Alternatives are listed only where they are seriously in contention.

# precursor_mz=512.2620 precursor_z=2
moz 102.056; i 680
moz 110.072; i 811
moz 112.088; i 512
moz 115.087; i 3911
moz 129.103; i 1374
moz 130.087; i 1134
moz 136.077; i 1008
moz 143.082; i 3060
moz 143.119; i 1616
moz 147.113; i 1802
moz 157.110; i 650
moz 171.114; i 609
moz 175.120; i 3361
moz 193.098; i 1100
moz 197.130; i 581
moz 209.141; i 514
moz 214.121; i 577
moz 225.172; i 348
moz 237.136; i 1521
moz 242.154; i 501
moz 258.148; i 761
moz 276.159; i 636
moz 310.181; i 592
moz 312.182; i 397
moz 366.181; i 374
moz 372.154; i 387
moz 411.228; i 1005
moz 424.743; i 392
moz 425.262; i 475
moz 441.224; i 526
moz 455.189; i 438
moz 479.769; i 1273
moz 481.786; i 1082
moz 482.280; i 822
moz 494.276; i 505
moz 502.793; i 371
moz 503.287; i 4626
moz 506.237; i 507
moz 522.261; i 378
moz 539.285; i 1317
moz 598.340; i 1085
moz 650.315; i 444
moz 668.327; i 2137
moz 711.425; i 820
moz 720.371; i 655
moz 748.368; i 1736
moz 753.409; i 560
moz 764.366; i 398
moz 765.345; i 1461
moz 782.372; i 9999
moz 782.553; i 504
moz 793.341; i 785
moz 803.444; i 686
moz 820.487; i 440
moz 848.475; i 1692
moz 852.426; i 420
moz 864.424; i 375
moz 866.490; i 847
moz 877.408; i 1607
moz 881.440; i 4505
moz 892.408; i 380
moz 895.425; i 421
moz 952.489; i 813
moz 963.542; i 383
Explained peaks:
ion	m/z
y1 +K	147.113
y2 +Y	310.181
y3 +T	411.228
y4 +Q	539.285
y5 +E	668.327
y6 +N	782.372
y7 +V	881.440
y7^2	441.224
b2 +AA	143.082
b3 +V	242.154
b8	877.408
y1-H2O	129.103
y1-NH3	130.087
y4-NH3	522.261
y5-H2O	650.315
y6-H2O	764.366
y6-NH3	765.345
a2	115.087
AV-CO internal	143.119
AV internal	171.114
VN internal	214.121
NEQ internal	372.154
E immonium	102.056
Y immonium	136.077
Proposed peptides:
1. AAVNEQTYK	99%
Mods: none | Theoretical neutral mass: 1022.5033 Da | Matched intensity: 54% | Protein match: Bacterial extracellular solute-binding protein (DEACI_1310, A0A8S0XVX2) | Location: 363-371 | Taxon: Acididesulfobacillus acetoxydans | Precursor neutral mass: 1022.509 Da

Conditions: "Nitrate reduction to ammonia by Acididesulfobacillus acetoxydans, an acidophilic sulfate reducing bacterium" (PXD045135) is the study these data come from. Biological source: Acididesulfobacillus acetoxydans. Conditions of this sample: strain: DSM 29876; material: cells; medium: anoxic basal medium with glycerol and yeast extract; time: mid-exponential phase; treatment: sulfate as electron acceptor (20 mM sulfate). Proteolysis was carried out with trypsin. The fragmentation method was HCD, and the measurements were made on Orbitrap Exploris 480.